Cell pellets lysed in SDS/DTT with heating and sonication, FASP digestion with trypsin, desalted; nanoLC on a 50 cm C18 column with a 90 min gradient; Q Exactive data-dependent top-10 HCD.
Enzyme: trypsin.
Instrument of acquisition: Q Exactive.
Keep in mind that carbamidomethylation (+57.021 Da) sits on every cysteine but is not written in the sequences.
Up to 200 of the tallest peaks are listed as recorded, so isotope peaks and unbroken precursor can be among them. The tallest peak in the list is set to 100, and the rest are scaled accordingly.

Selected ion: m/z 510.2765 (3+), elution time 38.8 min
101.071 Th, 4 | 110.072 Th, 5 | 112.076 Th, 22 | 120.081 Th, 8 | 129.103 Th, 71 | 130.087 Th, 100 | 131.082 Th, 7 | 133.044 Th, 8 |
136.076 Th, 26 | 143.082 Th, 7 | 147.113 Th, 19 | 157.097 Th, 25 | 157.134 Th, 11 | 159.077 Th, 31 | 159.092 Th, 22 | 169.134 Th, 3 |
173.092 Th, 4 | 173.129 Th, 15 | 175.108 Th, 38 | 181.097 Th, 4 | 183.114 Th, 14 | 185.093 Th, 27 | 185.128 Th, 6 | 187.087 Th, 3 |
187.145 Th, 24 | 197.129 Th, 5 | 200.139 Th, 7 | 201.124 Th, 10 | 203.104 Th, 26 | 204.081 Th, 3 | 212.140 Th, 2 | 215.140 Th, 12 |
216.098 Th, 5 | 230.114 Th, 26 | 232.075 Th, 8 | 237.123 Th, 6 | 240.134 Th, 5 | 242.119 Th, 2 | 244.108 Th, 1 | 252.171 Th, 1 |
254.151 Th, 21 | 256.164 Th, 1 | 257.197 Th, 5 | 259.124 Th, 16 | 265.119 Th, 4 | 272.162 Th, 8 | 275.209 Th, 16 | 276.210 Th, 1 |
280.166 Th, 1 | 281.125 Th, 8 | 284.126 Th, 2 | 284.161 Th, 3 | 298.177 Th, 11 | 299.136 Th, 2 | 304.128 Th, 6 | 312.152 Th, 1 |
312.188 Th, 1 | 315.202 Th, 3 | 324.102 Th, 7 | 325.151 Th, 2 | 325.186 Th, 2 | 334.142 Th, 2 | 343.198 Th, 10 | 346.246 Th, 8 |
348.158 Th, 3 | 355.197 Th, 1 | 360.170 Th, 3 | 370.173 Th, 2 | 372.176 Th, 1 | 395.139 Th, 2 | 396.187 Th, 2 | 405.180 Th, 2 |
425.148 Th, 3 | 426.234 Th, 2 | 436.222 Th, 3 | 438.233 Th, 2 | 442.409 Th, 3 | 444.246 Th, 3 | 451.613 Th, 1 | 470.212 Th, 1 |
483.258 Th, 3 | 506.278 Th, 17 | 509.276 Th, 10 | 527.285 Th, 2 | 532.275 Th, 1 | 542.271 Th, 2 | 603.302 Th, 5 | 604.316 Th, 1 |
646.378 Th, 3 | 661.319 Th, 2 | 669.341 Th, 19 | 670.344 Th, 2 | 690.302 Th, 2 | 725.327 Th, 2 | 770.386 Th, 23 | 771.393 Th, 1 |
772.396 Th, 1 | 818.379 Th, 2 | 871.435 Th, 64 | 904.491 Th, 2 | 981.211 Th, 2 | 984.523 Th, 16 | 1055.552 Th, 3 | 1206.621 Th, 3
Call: TTLSAAITTYCAKK, probability 99%
Calculated monoisotopic mass: 1527.7967 Da
Share of listed intensity explained: 77%
Bonds covered: 10 of 13
Residues whose order the peaks leave open: L3-A5
Fragment matches:
y1	147.113
y2	275.209
y3	346.246
y4	506.278
y5	669.341
y6	770.386
y7	871.435
y7++	436.222
y8	984.523
y9	1055.552
b2	203.104
y1-H2O	129.103
y1-NH3	130.087
y2-H2O	257.197
b2-H2O	185.093
b3-H2O	298.177
b6-H2O	527.285
a2	175.108
int. SA-CO	131.082
int. AA	143.082
int. AI-CO	157.134
int. SA	159.077
int. LS-CO	173.129
int. LS-H2O	183.114
int. AI	185.128
int. TL-CO	187.145
int. TL-H2O	197.129
int. AK	200.139
int. LS	201.124
int. CA-CO	204.081
int. TL	215.140
int. SAA	230.114
int. CA	232.075
int. TY-CO	237.123
int. LSA-H2O	254.151
int. AAI	256.164
int. TY	265.119
int. LSA	272.162
int. YC	324.102
int. LSAA	343.198
int. CAK	360.170
int. YCA	395.139
int. TYC	425.148
immonium C(cam)	133.044
immonium Y	136.076
y2 isotope	276.210
y5 isotope	670.344
y6 isotope	771.393